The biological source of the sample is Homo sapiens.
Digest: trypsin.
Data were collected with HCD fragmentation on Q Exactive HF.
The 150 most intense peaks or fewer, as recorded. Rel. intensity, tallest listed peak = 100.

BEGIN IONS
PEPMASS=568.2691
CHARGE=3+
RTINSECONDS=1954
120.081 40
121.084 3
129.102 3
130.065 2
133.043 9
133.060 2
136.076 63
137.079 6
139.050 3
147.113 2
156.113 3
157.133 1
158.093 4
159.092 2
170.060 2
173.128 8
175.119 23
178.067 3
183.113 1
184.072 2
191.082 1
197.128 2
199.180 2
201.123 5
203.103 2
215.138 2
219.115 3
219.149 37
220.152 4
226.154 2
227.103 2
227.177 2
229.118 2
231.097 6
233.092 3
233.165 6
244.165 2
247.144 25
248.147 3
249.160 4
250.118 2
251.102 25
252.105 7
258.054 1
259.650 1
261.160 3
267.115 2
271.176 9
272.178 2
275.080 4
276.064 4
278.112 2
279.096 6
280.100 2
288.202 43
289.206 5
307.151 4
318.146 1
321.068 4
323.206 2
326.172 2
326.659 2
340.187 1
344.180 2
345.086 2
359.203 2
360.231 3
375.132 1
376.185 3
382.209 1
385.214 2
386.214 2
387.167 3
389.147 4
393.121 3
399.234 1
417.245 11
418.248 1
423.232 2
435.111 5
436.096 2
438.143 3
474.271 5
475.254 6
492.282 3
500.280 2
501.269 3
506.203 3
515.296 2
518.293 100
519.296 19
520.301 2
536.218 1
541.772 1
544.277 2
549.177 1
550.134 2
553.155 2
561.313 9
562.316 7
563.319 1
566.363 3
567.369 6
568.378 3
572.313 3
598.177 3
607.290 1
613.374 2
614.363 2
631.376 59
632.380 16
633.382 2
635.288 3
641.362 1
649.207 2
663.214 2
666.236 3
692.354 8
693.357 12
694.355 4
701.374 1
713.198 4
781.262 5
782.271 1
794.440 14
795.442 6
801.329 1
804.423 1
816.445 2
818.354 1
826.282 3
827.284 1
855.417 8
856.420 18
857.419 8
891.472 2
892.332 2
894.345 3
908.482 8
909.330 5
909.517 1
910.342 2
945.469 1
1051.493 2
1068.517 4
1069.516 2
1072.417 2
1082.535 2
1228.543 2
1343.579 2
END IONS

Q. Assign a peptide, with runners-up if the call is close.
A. VFLDC[+57.0215]C[+57.0215]NYITELR (0.99)

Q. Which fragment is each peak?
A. 120.081: immonium F | 121.084: immonium F M+1 | 133.043: immonium C(cam) | 136.076: immonium Y | 137.079: immonium Y M+1 | 158.093: y1-NH3 | 175.119: y1 | 197.128: internal IT-H2O | 201.123: internal LD-CO | 203.103: internal TE-CO | 215.138: internal IT | 219.149: a2 | 220.152: a2 M+1 | 229.118: internal LD | 231.097: internal TE | 233.165: internal FL-CO | 247.144: b2 | 248.147: b2 M+1 | 250.118: internal NY-CO | 259.650: y4^2 | 261.160: internal FL | 271.176: y2-NH3 | 272.178: y2-NH3 M+1 | 275.080: internal C[+57.0215]N | 276.064: internal DC[+57.0215] | 278.112: internal NY | 288.202: y2 | 289.206: y2 M+1 | 321.068: internal C[+57.0215]C[+57.0215] | 326.172: internal ITE-H2O | 344.180: internal ITE | 360.231: b3 | 376.185: internal FLD | 389.147: internal LDC[+57.0215] | 399.234: y3-H2O | 417.245: y3 | 418.248: y3 M+1 | 435.111: internal C[+57.0215]C[+57.0215]N | 436.096: internal DC[+57.0215]C[+57.0215] | 438.143: internal C[+57.0215]NY | 475.254: b4 | 500.280: y4-H2O | 501.269: y4-NH3 | 518.293: y4 | 519.296: y4 M+1 | 520.301: y4 M+2 | 536.218: internal FLDC[+57.0215] | 549.177: internal LDC[+57.0215]C[+57.0215] | 550.134: internal DC[+57.0215]C[+57.0215]N | 598.177: internal C[+57.0215]C[+57.0215]NY | 607.290: a5 | 631.376: y5 | 632.380: y5 M+1 | 633.382: y5 M+2 | 635.288: b5 | 794.440: y6 | 795.442: y6 M+1 | 892.332: b7-NH3 | 908.482: y7 | 1051.493: y8-NH3 | 1068.517: y8 | 1069.516: y8 M+1 | 1072.417: b8 | 1228.543: y9 | 1343.579: y10

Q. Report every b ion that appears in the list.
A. b2, b3, b4, b5 and b8.

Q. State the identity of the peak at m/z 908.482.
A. m/z 908.482 is assigned as y7, that is, the last 7 residues (NYITELR), charge 1+.

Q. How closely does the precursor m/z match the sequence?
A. By calculation the m/z is 568.2691, which means an error of 0.0 ppm.

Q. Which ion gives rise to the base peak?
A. m/z 518.293 is labelled y4, which refers to the last 4 residues (TELR), charge 1+.